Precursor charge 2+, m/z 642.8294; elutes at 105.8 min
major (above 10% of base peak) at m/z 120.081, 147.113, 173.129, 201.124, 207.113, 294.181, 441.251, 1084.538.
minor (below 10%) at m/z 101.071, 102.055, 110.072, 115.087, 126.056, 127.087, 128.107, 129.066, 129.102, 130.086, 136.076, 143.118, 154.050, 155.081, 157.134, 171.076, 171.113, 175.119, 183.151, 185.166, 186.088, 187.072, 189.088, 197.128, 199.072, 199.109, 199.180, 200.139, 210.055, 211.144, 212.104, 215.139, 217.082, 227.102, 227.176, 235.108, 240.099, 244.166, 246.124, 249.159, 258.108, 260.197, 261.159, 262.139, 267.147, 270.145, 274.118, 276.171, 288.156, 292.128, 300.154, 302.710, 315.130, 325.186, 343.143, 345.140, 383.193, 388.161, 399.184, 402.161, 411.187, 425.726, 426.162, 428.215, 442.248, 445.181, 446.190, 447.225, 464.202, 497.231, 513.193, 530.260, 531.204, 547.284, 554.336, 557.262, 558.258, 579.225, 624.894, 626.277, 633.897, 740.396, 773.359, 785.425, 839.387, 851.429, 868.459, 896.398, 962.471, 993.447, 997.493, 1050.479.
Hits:
- SISEQGEIFFK (confidence 0.99)
Molecular formula: C59H89N13O19
Calculated mass: 1283.6398 Da
Precursor error: +3.5 ppm
Matched intensity: 64%
Cleavages seen: 8 of 10
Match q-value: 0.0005
Source protein: Ground-like domain-containing protein (CELE_R02D5.3, Q21635)
Order taken from the database: S1-I2, G6-E7
Peak labels: 101.07 (immonium Q), 102.06 (immonium E), 120.08 (immonium F), 129.10 (y1-H2O), 130.09 (y1-NH3), 147.11 (y1), 173.13 (a2), 186.09 (internal QG), 187.07 (internal GE), 189.09 (internal SE-CO), 199.07 (internal SE-H2O), 201.12 (b2), 217.08 (internal SE), 240.10 (internal EQ-H2O), 258.11 (internal EQ), 261.16 (internal IF), 270.15 (b3-H2O), 276.17 (y2-H2O), 288.16 (b3), 294.18 (y2), 300.15 (internal GEI), 315.13 (internal EQG), 345.14 (internal SEQ), 399.18 (b4-H2O), 402.16 (internal SEQG), 425.73 (y7-H2O++), 428.22 (internal QGEI), 441.25 (y3), 447.23 (internal GEIF), 554.34 (y4), 740.40 (y6), 851.43 (y7-NH3), 868.46 (y7), 997.49 (y8), 1084.54 (y9)

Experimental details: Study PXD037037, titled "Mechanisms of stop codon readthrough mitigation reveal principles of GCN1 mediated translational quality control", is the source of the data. Species in the dataset: Caenorhabditis elegans and Homo sapiens. The proteins had been digested by trypsin. The mass spectrometer used was Q Exactive HF, with HCD as the fragmentation method.